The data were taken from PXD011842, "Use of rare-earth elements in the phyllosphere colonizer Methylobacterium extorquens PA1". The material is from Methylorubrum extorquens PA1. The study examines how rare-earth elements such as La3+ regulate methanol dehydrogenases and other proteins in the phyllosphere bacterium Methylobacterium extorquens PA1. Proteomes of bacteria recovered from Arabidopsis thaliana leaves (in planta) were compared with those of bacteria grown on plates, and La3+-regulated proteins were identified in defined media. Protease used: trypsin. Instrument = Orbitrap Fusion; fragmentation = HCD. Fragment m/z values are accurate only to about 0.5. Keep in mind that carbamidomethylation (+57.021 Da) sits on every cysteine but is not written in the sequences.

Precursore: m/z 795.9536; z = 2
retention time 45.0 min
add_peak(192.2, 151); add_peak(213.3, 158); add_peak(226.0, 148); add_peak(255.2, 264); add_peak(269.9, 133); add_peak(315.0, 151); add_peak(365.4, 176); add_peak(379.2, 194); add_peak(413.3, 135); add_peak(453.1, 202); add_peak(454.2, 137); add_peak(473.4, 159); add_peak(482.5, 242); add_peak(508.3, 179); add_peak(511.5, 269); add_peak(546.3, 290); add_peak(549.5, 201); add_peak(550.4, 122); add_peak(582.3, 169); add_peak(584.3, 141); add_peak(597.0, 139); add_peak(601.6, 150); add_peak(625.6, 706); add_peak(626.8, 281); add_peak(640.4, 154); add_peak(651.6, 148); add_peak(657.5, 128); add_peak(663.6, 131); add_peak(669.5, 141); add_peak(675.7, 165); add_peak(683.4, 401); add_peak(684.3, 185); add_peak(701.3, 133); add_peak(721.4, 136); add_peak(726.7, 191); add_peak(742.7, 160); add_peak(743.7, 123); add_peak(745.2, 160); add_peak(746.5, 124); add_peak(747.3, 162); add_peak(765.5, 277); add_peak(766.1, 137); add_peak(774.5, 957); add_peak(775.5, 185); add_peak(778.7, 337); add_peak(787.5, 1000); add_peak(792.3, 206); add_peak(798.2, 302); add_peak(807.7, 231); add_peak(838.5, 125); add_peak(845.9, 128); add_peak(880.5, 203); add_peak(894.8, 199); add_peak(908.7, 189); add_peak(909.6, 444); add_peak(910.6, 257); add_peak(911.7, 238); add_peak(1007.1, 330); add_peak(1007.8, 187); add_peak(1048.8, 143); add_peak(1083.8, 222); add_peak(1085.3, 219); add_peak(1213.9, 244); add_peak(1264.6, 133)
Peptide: LVEAIRPEVPGGTPR - probable
Chemical formula: C70H119N21O21
Error: +2.3 ppm
Observed mass: 1589.893 Da
Residues whose order the peaks leave open: L1-V2, I5-R6, P7-E8, P10-R15
Fragment annotation: 584.3 y6, 683.4 y7, 909.6 y9, 625.6 y12 2+, 213.3 b2, 413.3 b4, 255.2 y2-NH3, 508.3 b5-H2O, 684.3 y7 13C, 910.6 y9 13C